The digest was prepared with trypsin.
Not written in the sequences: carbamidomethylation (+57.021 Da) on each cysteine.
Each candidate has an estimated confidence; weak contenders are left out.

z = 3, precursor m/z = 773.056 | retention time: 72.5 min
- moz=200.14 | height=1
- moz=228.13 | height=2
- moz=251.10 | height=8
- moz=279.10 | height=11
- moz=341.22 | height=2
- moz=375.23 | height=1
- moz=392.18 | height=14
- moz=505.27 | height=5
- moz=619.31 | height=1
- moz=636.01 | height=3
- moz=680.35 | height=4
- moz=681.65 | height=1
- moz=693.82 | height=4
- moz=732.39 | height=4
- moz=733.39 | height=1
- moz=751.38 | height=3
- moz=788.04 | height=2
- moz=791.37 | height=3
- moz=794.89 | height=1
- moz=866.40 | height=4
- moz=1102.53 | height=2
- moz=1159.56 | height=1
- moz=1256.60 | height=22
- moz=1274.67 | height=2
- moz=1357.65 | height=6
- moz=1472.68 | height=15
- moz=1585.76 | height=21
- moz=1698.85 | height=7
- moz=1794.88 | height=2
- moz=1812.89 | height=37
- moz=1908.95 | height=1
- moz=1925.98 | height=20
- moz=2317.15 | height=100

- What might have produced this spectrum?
  DYLINLIDTPGHVDFGGDVTR
Reliability: confident, 99%

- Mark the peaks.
  251.10 -> a2; 279.10 -> b2; 341.22 -> int LIN; 375.23 -> y3; 392.18 -> b3; 505.27 -> b4; 619.31 -> b5; 680.35 -> y19+++; 732.39 -> b6; 733.39 -> b6 iso1; 751.38 -> y7; 866.40 -> y8; 1102.53 -> y10; 1159.56 -> y11; 1256.60 -> y12; 1357.65 -> y13; 1472.68 -> y14; 1585.76 -> y15; 1698.85 -> y16; 1794.88 -> y17-H2O; 1812.89 -> y17; 1908.95 -> y18-NH3; 1925.98 -> y18; 2317.15 -> precursor